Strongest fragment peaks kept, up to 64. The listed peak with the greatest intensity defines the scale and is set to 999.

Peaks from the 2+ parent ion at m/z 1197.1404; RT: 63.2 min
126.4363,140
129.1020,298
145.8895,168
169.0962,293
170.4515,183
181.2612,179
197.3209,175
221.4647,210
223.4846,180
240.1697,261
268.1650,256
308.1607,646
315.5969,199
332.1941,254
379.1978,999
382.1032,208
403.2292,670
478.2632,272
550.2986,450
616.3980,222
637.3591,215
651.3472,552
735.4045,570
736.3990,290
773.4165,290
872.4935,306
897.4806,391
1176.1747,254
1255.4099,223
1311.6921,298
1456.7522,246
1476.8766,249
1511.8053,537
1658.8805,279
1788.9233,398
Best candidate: (-18.01)-EVPAVKEFTVSDLVFVTFAQGK
Est. probability: 0.70
Peak identities: 129.1020 = y(1)-H2O, 169.0962 = PA internal, 268.1650 = VPA internal, 308.1607 = b(3), 332.1941 = y(3), 379.1978 = b(4), 403.2292 = y(4), 478.2632 = b(5), 550.2986 = y(5), 651.3472 = y(6), 735.4045 = b(7), 897.4806 = y(8), 1311.6921 = y(12), 1511.8053 = y(14), 1658.8805 = y(15)

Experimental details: The biological material was derived from Prevotella intermedia ATCC 25611 = DSM 20706. Conditions of this sample: strain: ATCC 25611. Peptides were generated by digestion with trypsin. Data were collected on Orbitrap Fusion Lumos.